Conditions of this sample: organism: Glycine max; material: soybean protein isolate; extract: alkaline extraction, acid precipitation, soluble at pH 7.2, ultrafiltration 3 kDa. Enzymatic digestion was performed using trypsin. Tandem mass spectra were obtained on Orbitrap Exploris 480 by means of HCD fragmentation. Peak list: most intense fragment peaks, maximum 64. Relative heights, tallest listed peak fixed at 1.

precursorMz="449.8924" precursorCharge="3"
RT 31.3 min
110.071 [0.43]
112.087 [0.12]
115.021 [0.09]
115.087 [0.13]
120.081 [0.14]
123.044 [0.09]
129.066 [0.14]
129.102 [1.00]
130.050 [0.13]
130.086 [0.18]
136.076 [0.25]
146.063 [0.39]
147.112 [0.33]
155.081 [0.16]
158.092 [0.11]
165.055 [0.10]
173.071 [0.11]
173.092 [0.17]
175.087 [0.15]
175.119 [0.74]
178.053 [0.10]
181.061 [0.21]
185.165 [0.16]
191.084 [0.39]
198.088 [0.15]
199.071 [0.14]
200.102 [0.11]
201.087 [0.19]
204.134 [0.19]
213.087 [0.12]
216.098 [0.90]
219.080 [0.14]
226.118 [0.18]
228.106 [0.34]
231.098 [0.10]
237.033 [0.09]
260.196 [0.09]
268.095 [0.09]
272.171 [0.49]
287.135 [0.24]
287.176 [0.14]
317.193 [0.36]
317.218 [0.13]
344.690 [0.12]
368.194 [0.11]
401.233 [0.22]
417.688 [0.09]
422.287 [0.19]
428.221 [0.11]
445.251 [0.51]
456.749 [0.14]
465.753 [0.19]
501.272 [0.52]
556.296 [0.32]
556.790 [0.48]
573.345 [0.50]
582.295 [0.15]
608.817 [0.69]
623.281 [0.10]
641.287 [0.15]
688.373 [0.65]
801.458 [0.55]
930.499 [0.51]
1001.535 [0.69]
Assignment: MSQAELDKQAAR
Confidence in the match: 99%
PTMs: none
Intensity explained: 59%
Bonds covered: 10 of 11
From protein: Late embryosis abundant group 4 protein PM9 (gGmpm9, Q01527)
Species: Glycine max
Observed mass: 1346.655 Da
Peak annotations:
- 112.087: imm(R-NH3)
- 158.092: y1-NH3
- 173.092: internal-AE-CO
- 175.119: y1
- 191.084: a2
- 198.088: internal-SQ-H2O
- 200.102: internal-QA
- 201.087: internal-AE
- 216.098: internal-SQ
- 219.080: b2
- 287.135: internal-SQA
- 287.176: y5++
- 317.193: y3
- 344.690: y6++
- 401.233: y7++
- 428.221: y4-NH3
- 445.251: y4
- 456.749: y8-H2O++
- 465.753: y8++
- 501.272: y9++
- 556.296: y10-H2O++
- 556.790: y10-NH3++
- 573.345: y5
- 608.817: y11++
- 688.373: y6
- 801.458: y7
- 930.499: y8
- 1001.535: y9